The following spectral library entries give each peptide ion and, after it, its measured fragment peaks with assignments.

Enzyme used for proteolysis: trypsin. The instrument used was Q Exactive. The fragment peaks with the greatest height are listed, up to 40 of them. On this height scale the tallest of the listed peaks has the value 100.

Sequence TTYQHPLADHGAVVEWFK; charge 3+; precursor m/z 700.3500
147.113 47 = y1+, 159.092 58 = imm(W), 175.108 34 = a2+, 175.120 43
199.180 41, 203.103 45 = b2+, 207.113 56, 209.104 36
266.125 32 = internal HGA, 294.181 57 = y2+, 350.135 80, 468.252 43 = y8++
480.261 37 = y3+, 483.271 41, 534.270 40 = internal PLADH, 606.337 40
609.303 36 = y4+, 646.804 37 = b12++, 652.313 53, 652.645 100
696.333 44 = b13++, 702.379 31, 734.883 74 = y13++, 735.383 78 = y13++ isotope
761.701 35, 803.412 35 = y14++, 807.428 32, 821.459 52
821.942 59, 822.413 95, 860.478 34, 911.455 40
931.485 32, 932.489 36, 935.496 72 = y8+, 951.452 82
978.467 36, 1027.487 40 = b9+, 1165.548 54, 1468.752 34 = y13+
Probability correct: 0.99

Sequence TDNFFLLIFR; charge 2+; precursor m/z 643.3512
101.071 12, 102.055 11, 110.060 9, 110.072 14
120.081 91 = imm(F), 127.086 25, 129.066 14, 129.102 32
136.075 11, 148.061 15, 158.092 8 = y1-NH3+, 159.091 32
171.076 29, 175.119 75 = y1+, 183.149 13, 189.087 26 = a2+
199.180 11 = internal LL-CO, 217.081 55 = b2+, 227.174 9 = internal LL, 233.165 13 = internal FL-CO
234.123 37, 261.160 22 = internal FL, 273.123 30, 290.150 57
305.161 13 = y2-NH3+, 318.144 55, 322.187 54 = y2+, 331.124 42 = b3+
374.241 15 = internal FLL, 409.185 11 = internal NFF, 435.271 50 = y3+, 478.190 9 = b4+
548.356 63 = y4+, 661.436 87 = y5+, 808.508 100 = y6+, 852.559 24
853.570 85, 955.573 38 = y7+, 967.661 11, 1069.611 30 = y8+
Probability correct: 0.99